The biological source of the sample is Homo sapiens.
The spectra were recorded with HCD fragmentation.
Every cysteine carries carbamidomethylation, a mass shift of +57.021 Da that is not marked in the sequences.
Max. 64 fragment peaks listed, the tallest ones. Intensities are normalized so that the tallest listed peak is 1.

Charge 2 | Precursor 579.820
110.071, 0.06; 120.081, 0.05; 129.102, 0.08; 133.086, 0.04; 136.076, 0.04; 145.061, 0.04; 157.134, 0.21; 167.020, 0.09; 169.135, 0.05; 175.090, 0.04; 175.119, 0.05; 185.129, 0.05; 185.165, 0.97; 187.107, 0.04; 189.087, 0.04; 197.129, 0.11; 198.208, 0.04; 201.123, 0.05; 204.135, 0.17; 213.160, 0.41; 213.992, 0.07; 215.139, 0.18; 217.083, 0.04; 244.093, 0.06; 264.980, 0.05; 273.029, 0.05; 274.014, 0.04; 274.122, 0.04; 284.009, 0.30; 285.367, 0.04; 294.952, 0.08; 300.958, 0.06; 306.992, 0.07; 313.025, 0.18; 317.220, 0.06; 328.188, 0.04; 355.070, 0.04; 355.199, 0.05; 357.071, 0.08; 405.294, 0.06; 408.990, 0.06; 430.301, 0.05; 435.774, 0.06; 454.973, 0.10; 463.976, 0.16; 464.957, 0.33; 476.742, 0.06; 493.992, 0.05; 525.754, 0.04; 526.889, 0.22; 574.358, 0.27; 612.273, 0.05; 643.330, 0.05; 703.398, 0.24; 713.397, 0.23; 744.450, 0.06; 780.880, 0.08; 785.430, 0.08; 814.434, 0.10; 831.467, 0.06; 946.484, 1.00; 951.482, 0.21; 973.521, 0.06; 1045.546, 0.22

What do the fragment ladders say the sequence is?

The precursor ion at m/z 579.820 carries charge 2+, so its neutral mass is 1157.625 Da.

y series | from C-terminus | start H2O + H+ (19.018):
y2 204.135: +185.117 = perhaps G + K (order unknown)
y3 317.220: +113.085 = L/I
y4 430.301: +113.081 = L/I
y6 574.358: +144.057 = perhaps G + S (order unknown)
y7 703.398: +129.040 = E
y8 831.467: +128.069 = Q
y9 946.484: +115.017 = D
y10 1045.546: +99.062 = V
The last y ion falls 113.09 short of MH+, which corresponds to L/I

Reading the b ions from the N-terminus, with a proton (1.007) as the start:
b2 213.160: +212.153 = perhaps L/I + V (order unknown)
b3 328.188: +115.028 = D

Reading, N- to C-terminus: LVDQE[144.057 Da]LL[185.117 Da] (unresolved stretches are given as masses). I and L are not distinguished.

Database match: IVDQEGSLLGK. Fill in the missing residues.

GS weighs 144.053, for the gap of 144.057.
GK weighs 185.116, for the gap of 185.117.
Its calculated mass is 1157.629 Da, and the precursor gives 1157.625.

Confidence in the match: confident
Peak labels:
129.102 y1-H2O
145.061 int GS
185.165 a2
187.107 y2-NH3
201.123 int SL
204.135 y2
213.160 b2
244.093 int DQ
317.220 y3
328.188 b3
430.301 y4
574.358 y6
703.398 y7
814.434 y8-NH3
831.467 y8
946.484 y9
1045.546 y10